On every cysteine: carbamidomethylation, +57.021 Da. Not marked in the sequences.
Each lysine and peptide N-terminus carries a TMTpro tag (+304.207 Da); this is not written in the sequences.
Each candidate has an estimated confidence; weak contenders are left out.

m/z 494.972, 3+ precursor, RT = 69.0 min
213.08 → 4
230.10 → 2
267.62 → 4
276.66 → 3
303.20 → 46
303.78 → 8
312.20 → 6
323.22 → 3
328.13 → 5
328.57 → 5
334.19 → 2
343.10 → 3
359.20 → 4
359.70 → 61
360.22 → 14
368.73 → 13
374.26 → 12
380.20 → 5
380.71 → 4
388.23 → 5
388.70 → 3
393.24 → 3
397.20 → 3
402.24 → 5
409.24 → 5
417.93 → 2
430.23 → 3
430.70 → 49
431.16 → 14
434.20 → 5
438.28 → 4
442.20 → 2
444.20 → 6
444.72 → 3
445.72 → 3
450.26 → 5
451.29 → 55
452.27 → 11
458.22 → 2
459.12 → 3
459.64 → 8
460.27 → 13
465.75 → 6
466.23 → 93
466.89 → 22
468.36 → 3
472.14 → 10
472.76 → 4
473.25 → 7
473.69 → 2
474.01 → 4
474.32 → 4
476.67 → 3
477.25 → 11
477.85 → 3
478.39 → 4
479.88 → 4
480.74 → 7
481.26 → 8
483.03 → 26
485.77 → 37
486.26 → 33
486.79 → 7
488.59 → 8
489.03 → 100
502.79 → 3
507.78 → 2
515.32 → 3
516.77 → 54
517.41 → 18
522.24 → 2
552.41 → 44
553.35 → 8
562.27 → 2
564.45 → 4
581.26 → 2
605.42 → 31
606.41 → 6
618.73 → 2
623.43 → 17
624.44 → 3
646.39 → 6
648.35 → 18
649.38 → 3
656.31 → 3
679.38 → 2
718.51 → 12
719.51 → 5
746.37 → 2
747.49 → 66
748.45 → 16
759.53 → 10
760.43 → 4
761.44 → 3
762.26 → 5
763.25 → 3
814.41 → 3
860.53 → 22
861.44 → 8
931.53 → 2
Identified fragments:
451.29 → y1 +K
552.41 → y2 +T
623.43 → y3 +A
368.73 → y4++ +L
648.35 → b3 +DEV
747.49 → b4 +V
374.26 → b4++
860.53 → b5 +L
430.70 → b5++
931.53 → b6 +A
466.23 → b6++
516.77 → b7++ +T
605.42 → y3-H2O
718.51 → y4-H2O
360.22 → y4-NH3++ or y4-H2O++
489.03 → precursor-H2O+++
452.27 → y1 isotope
553.35 → y2 isotope
624.44 → y3 isotope
649.38 → b3 isotope
748.45 → b4 isotope
861.44 → b5 isotope
Best candidate: DEVVLATK
Match probability: 0.75
Next best: something unlisted - 0.25
Measured neutral mass: 1481.894 Da

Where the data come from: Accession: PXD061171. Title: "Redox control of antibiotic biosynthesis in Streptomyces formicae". Organism: Streptomyces formicae. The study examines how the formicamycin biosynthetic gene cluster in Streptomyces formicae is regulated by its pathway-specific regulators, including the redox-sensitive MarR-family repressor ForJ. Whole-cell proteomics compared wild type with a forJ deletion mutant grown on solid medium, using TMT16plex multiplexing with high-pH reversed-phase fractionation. Sample conditions: material: whole-cell biomass; medium: SFM agar; time: 5 days growth. Protease for the digest: trypsin. MS/MS on Orbitrap Eclipse, fragmentation by CID. The fragment scans are low resolution (about ±0.5 m/z).